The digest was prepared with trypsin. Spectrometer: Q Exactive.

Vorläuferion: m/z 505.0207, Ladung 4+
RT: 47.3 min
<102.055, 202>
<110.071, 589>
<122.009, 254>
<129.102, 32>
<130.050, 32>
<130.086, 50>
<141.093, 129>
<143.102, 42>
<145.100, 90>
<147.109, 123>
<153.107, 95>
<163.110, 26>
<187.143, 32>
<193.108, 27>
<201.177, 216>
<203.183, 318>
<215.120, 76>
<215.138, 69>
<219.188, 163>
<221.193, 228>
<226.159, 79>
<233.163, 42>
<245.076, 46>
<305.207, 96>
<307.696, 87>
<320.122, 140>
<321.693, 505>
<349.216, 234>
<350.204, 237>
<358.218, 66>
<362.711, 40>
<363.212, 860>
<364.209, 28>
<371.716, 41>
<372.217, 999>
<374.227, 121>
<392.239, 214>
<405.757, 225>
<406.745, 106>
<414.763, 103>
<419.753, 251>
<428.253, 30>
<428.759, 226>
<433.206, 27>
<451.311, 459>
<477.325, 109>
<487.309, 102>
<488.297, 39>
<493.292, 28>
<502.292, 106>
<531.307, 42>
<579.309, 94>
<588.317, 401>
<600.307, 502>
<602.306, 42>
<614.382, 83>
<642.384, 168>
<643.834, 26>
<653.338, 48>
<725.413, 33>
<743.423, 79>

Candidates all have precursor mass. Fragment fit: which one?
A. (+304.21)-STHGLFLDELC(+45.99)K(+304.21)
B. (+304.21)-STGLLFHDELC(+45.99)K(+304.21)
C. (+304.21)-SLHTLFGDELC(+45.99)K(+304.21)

Candidate C: (+304.21)-SLHTLFGDELC(+45.99)K(+304.21).

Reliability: high, 99%
Ion assignments: 102.06 -> immonium E | 110.07 -> immonium H | 187.14 -> TL-28 internal | 215.14 -> TL internal | 226.16 -> y1(2+) | 245.08 -> DE internal | 305.21 -> intact tag | 320.12 -> FGD internal | 321.69 -> b3(2+) | 363.21 -> b4-18(2+) | 372.22 -> b4(2+) | 392.24 -> b1 | 419.75 -> b5-18(2+) | 428.76 -> b5(2+) | 433.21 -> LFGD internal | 451.31 -> y1 | 477.33 -> a2 | 487.31 -> b2-18 | 493.29 -> b6-18(2+) | 502.29 -> b6(2+) | 579.31 -> b8-18(2+) | 588.32 -> b8(2+) | 600.31 -> y2 | 614.38 -> a3 | 642.38 -> b3 | 643.83 -> b9-18(2+) | 725.41 -> b4-18 | 743.42 -> b4